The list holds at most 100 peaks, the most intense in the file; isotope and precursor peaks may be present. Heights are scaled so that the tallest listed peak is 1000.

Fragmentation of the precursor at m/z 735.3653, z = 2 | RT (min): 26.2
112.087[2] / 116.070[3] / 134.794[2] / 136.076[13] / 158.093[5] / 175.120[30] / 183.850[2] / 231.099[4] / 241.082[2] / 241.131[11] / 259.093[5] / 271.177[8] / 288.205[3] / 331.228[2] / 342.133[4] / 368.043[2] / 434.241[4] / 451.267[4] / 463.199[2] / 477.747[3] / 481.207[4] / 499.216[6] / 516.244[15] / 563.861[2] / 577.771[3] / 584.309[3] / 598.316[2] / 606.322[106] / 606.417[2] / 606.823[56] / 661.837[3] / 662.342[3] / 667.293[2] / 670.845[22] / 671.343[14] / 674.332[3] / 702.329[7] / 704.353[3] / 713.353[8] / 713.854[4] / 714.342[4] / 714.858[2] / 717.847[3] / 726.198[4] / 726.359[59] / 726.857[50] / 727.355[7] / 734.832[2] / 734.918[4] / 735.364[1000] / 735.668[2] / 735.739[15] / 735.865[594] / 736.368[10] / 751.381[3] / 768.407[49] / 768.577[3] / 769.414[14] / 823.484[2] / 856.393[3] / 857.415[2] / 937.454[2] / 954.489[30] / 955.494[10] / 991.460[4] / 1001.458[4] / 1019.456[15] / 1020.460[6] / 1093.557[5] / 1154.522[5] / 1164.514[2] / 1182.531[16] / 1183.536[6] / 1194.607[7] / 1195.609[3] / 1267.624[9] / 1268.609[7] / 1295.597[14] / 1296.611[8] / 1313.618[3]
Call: EETRWPGYYIR
Confidence in the match: very strong
Lower-ranked matches: n/a
Modified residues: none; Chemical formula: C68H96N18O19; Calculated mass: 1468.7099 Da; Precursor error: +4.2 ppm; Matched intensity: 95%; Bonds covered: 8 of 10; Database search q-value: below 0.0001; Neutral mass: 1468.716 Da
Fragment ions:
m/z 112.087: immonium R-NH3
m/z 136.076: immonium Y
m/z 158.093: y1-NH3+
m/z 175.120: y1+
m/z 231.099: a2+
m/z 241.082: b2-H2O+
m/z 259.093: b2+
m/z 271.177: y2-NH3+
m/z 288.205: y2+
m/z 342.133: b3-H2O+
m/z 434.241: y3-NH3+
m/z 451.267: y3+
m/z 477.747: y7++
m/z 481.207: int(PGYY)
m/z 499.216: b4-NH3+
m/z 516.244: b4+
m/z 606.322: y9++
m/z 606.823: y9++ isotope
m/z 661.837: y10-H2O++
m/z 662.342: y10-H2O++ isotope
m/z 670.845: y10++
m/z 671.343: y10++ isotope
m/z 674.332: a5+
m/z 702.329: b5+
m/z 726.359: precursor-H2O++
m/z 726.857: precursor-H2O++ isotope
m/z 727.355: precursor-H2O++ 2nd isotope
m/z 735.364: precursor++
m/z 735.865: precursor++ isotope
m/z 736.368: precursor++ 2nd isotope
m/z 751.381: y6-NH3+
m/z 768.407: y6+
m/z 769.414: y6+ isotope
m/z 856.393: b7+
m/z 937.454: y7-NH3+
m/z 954.489: y7+
m/z 955.494: y7+ isotope
m/z 1001.458: b8-H2O+
m/z 1019.456: b8+
m/z 1020.460: b8+ isotope
m/z 1093.557: y8-NH3+
m/z 1164.514: b9-H2O+
m/z 1182.531: b9+
m/z 1183.536: b9+ isotope
m/z 1194.607: y9-NH3+
m/z 1195.609: y9-NH3+ isotope
m/z 1267.624: a10+
m/z 1295.597: b10+
m/z 1296.611: b10+ isotope

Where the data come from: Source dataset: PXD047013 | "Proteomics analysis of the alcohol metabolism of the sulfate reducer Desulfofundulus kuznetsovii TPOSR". The material is from Desulfofundulus sp. TPOSR. The sample: strain: TPOSR (DSM 110707); genome: GCF_011393055.1; material: cells; treatment: lactate (20 mM) as electron donor; time: mid-exponential phase. The protein sample was treated with trypsin for digestion. Spectra were recorded on Orbitrap Exploris 480 using HCD fragmentation.